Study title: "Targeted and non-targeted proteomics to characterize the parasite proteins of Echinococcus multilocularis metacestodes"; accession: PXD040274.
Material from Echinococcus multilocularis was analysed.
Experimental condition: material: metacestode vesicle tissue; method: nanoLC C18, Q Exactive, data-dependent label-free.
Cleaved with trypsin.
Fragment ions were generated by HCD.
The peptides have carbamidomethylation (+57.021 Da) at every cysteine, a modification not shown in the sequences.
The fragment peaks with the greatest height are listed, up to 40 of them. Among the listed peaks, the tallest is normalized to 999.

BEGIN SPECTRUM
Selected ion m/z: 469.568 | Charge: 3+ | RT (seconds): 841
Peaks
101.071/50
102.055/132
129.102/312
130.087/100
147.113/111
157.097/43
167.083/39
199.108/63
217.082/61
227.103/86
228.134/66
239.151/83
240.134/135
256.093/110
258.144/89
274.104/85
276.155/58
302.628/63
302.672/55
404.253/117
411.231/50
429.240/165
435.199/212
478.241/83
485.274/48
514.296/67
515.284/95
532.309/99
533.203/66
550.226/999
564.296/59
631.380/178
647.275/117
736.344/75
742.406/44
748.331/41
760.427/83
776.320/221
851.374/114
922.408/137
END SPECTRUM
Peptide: RYDDPEVQKEK (confidence 0.99)
Elemental formula: C60H95N17O22
Calculated monoisotopic mass: 1405.6838 Da
Explained intensity: 77%
Cleavages seen: 8 of 10
Protein: Heat shock protein 70 (EmuJ_001065400, A0A068YL31)
Position in protein: 104-114
Organism: Echinococcus multilocularis
Order taken from the database: R1-D3
Peak labels:
147.11	y1
276.16	y2
404.25	y3
532.31	y4
631.38	y5
760.43	y6
429.24	y7++
435.20	b3
550.23	b4
647.28	b5
776.32	b6
129.10	y1-H2O
130.09	y1-NH3
258.14	y2-H2O
514.30	y4-H2O
515.28	y4-NH3
742.41	y6-H2O
478.24	y8-NH3++
533.20	b4-NH3
748.33	a6
199.11	int PE-CO
227.10	int PE
228.13	int VQ
485.27	int EVQK
101.07	imm. Q
102.06	imm. E